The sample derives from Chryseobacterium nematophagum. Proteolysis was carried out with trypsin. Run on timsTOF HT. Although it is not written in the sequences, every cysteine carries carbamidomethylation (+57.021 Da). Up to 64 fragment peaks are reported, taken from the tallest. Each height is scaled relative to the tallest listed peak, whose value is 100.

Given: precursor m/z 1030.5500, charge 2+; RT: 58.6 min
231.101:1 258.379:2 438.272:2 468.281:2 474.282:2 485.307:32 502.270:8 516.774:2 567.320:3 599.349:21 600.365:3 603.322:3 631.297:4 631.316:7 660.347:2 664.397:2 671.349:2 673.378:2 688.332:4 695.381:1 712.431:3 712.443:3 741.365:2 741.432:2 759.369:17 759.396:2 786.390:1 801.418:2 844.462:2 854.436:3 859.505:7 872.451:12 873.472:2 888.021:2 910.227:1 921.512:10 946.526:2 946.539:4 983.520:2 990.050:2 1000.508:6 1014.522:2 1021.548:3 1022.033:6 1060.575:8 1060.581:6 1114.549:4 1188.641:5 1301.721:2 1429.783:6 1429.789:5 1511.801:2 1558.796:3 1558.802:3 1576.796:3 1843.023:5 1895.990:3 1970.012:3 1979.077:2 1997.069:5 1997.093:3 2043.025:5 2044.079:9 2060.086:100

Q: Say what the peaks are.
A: y4 (485.31), y5 (599.35), y6 (712.43), y7 (859.51), y8 (946.54), y9 (1060.58), y10 (1188.64), y11 (1301.72), y13 (1429.78), y14 (1558.80), y17++ (921.51), b5 (502.27), b6 (631.32), b7 (688.33), b8 (759.37), b9 (872.45), b10 (1000.51), b11 (1114.55), y4-NH3 (468.28), b5-CH4SO (438.27), b8-H2O (741.37), b9-H2O (854.44), b18-H2O (1895.99), a9 (844.46), parent-H2O++ (1021.55), parent-NH3++ (1022.03), parent (2060.09)

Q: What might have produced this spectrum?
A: AM[Oxidation]LGLEGALQNSFLNPLQK 0.99